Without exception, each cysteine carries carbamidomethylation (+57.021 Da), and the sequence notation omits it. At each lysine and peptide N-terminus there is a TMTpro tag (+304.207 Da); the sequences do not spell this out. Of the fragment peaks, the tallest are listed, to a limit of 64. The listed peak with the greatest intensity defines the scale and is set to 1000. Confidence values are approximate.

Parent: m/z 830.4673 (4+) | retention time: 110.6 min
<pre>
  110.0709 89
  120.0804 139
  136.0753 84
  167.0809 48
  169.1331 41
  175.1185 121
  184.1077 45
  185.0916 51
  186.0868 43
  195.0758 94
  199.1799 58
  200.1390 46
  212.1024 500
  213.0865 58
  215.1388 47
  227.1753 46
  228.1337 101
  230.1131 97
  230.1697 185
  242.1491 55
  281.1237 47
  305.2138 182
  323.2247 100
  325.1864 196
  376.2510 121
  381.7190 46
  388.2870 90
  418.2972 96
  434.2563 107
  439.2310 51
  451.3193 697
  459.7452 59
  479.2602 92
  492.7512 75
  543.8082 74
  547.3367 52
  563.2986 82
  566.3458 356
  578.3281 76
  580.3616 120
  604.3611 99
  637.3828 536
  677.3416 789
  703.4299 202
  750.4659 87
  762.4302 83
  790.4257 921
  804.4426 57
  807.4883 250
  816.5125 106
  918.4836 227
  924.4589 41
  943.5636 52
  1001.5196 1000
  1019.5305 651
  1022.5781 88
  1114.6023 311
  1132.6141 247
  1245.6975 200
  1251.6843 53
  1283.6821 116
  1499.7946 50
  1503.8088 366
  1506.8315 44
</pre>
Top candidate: EENIQTLLINPNIATVQTSQGLADK
Certainty: firm
Calculated mass: 3317.8328 Da; Precursor error: +2.2 ppm; Explained intensity: 72%; Bond coverage: 15 of 24; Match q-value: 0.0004; Taxon: Mus musculus
Fragment annotation: 184.1077 = int. NP-28, 186.0868 = int. QG, 199.1799 = int. LL-28, 200.1390 = int. NI-28, 212.1024 = int. NP, 215.1388 = int. TL, 227.1753 = int. LL, 228.1337 = int. NI, 230.1131 = int. QT, 242.1491 = int. IQ, 305.2138 = intact tag, 325.1864 = int. INP, 434.2563 = b1, 439.2310 = int. INPN, 451.3193 = y1, 563.2986 = b2, 566.3458 = y2, 637.3828 = y3, 677.3416 = b3, 750.4659 = y4, 762.4302 = a4, 790.4257 = b4, 807.4883 = y5, 918.4836 = b5, 1001.5196 = b6-18, 1019.5305 = b6, 1022.5781 = y7, 1114.6023 = b7-18, 1132.6141 = b7, 1245.6975 = b8, 1251.6843 = y9

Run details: This sample is of Mus musculus origin. The proteins underwent trypsin digestion. Mass spectrometer used: Orbitrap Fusion Lumos.